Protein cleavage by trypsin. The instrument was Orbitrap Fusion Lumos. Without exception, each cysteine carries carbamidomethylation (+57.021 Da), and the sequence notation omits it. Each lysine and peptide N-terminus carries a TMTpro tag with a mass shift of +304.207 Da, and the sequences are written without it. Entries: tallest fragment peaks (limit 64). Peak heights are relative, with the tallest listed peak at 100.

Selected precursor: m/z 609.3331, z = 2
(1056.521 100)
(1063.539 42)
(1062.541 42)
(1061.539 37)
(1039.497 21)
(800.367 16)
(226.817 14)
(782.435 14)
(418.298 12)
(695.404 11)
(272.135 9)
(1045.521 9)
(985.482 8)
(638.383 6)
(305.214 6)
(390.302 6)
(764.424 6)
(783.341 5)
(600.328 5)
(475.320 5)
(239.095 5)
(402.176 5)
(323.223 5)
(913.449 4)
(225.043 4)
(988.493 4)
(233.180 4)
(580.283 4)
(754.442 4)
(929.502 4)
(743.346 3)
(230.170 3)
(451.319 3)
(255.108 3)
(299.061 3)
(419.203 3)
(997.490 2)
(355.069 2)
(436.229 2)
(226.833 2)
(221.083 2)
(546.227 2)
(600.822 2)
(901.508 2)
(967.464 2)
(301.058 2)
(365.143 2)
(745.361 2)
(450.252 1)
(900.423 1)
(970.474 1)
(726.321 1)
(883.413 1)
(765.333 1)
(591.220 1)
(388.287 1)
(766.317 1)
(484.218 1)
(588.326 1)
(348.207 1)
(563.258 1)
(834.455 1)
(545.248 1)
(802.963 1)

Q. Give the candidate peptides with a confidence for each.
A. LGYGSFNR
Match confidence: 0.99

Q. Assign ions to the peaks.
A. 436.229 is y3 +FNR; 580.283 is y5 +GS; 743.346 is y6 +Y; 800.367 is y7 +G; 418.298 is b1 +L; 475.320 is b2 +G; 638.383 is b3 +Y; 695.404 is b4 +G; 782.435 is b5 +S; 929.502 is b6 +F; 272.135 is y2-17; 419.203 is y3-17; 563.258 is y5-17; 726.321 is y6-17; 783.341 is y7-17; 764.424 is b5-18; 390.302 is a1; 754.442 is a5; 901.508 is a6; 600.328 is prec-18(2+); 600.822 is prec-17(2+); 365.143 is int(GYGS); 305.214 is whole tag

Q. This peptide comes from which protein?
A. TonB-dependent receptor (Bd1572, Q6MMQ4), residues 172 to 179.